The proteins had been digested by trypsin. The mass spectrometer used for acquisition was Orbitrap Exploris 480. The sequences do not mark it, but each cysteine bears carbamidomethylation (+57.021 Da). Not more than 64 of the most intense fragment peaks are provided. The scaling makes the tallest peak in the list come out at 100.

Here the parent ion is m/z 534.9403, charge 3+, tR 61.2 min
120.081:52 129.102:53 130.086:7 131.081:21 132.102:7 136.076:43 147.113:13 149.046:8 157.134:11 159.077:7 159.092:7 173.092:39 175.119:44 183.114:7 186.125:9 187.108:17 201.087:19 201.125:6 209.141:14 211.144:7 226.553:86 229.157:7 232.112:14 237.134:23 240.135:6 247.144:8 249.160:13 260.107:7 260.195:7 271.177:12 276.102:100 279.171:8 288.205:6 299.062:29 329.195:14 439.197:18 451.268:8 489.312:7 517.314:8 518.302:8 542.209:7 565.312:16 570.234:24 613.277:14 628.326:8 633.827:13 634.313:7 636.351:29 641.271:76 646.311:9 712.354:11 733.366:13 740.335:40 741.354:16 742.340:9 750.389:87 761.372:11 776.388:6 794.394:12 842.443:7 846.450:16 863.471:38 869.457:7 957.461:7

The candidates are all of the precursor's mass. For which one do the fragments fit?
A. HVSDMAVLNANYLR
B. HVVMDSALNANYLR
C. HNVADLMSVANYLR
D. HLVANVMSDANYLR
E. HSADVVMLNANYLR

A.

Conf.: 99%
Fragment assignments: 750.39 = y6, 641.27 = b6, 175.12 = y1, 136.08 = Y immonium, 740.34 = b7, 863.47 = y7, 636.35 = y5, 570.23 = b5, 237.13 = b2, 439.20 = b4, 187.11 = int VS, 565.31 = y4, 846.45 = y7-NH3, 613.28 = a6, 209.14 = a2, 733.37 = y13++, 271.18 = y2-NH3, 451.27 = y3, 288.21 = y2